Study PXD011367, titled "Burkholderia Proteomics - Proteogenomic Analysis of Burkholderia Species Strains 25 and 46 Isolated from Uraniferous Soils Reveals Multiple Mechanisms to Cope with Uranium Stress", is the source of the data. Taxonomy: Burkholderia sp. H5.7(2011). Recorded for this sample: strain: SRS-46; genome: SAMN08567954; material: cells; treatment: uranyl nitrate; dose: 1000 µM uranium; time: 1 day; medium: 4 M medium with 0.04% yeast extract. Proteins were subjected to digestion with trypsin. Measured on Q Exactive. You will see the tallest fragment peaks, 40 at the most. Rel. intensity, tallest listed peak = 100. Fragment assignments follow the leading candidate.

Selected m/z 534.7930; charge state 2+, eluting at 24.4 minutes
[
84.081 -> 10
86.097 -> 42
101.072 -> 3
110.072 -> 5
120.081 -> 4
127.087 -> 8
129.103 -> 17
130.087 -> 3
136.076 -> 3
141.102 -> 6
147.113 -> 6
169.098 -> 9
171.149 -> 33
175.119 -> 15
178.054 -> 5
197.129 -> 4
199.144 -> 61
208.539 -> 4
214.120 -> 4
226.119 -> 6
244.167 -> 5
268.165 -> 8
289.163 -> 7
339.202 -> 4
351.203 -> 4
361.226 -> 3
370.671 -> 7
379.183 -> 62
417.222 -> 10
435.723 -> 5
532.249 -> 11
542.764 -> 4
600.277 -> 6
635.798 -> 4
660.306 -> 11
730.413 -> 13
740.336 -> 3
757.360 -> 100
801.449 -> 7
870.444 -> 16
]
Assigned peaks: 175.12 (y1 +R), 417.22 (y3 +NQ), 532.25 (y4 +D), 660.31 (y5 +Q), 757.36 (y6 +P), 379.18 (y6²⁺), 870.44 (y7 +I), 435.72 (y7²⁺), 199.14 (b2 +VV), 740.34 (y6-NH3), 370.67 (y6-NH3²⁺), 171.15 (a2), 226.12 (int. PQ), 339.20 (int. IPQ), 86.10 (L/I immonium), 101.07 (Q immonium)
Candidates, best first:
1) VVIPQDNQR, probability 99%
Chemical formula: C45H77N15O15 | Bonds covered: 6 of 8 | Precursor neutral mass: 1067.571 Da | Order not fixed by the main ion series: N7-Q8